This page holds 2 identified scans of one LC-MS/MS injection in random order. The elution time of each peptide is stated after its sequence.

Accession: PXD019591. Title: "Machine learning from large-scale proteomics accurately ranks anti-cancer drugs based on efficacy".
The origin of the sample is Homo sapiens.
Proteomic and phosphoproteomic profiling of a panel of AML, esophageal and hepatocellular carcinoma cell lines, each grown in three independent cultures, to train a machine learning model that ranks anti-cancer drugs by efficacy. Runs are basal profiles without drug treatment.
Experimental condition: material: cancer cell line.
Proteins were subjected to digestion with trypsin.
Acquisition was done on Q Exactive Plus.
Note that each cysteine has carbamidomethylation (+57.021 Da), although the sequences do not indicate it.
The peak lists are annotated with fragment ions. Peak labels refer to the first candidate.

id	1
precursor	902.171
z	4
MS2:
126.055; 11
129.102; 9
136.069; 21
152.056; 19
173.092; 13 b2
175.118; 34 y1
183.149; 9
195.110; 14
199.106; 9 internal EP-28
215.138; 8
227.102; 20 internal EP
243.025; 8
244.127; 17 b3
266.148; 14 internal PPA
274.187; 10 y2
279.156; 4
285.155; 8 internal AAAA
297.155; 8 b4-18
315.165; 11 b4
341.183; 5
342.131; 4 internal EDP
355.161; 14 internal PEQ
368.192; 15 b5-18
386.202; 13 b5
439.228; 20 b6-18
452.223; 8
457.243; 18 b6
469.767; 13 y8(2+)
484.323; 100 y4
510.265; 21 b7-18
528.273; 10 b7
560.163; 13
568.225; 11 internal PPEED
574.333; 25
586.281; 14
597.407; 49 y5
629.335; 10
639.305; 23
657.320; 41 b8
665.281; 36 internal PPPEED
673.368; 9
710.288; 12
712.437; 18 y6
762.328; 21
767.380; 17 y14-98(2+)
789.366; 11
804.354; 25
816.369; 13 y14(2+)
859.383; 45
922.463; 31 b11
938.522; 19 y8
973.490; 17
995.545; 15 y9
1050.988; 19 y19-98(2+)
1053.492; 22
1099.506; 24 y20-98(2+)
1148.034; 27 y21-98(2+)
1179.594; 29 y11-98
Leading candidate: TAAAAAAEPPAPPPPPPPEEDPEQDS[Phospho]GPEDLPLVR [confident, 99%]
tR = 60.0 min

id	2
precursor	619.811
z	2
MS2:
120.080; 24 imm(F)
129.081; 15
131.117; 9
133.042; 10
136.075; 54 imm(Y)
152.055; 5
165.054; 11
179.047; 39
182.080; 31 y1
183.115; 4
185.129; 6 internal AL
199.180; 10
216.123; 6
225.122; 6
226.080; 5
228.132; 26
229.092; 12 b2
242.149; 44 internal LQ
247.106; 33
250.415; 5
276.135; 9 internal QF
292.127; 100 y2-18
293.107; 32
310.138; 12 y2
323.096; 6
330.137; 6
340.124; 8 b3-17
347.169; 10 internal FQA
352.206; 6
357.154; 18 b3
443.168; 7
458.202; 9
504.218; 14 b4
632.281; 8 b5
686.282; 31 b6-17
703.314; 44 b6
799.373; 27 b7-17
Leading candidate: NNQFQALLQY [confident, 99%]
tR = 64.8 min